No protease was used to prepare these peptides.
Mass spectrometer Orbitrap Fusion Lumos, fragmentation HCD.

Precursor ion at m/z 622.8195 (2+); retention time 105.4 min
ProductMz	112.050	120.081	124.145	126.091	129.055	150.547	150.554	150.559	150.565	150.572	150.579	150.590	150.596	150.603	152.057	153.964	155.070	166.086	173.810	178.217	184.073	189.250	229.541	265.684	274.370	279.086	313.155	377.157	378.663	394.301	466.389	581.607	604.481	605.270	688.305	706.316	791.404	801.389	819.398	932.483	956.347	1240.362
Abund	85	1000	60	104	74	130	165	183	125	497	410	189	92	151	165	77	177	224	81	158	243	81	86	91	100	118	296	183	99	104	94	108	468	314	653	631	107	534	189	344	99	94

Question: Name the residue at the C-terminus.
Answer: Phenylalanine, symbol F.

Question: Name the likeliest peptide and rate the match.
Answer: (pyro)-QHQLDTILFF 99%

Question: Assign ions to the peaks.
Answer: 120.081 -> imm F, 166.086 -> y1, 313.155 -> y2, 377.157 -> b3, 605.270 -> b5, 688.305 -> b6-H2O, 706.316 -> b6, 791.404 -> a7, 801.389 -> b7-H2O, 819.398 -> b7, 932.483 -> b8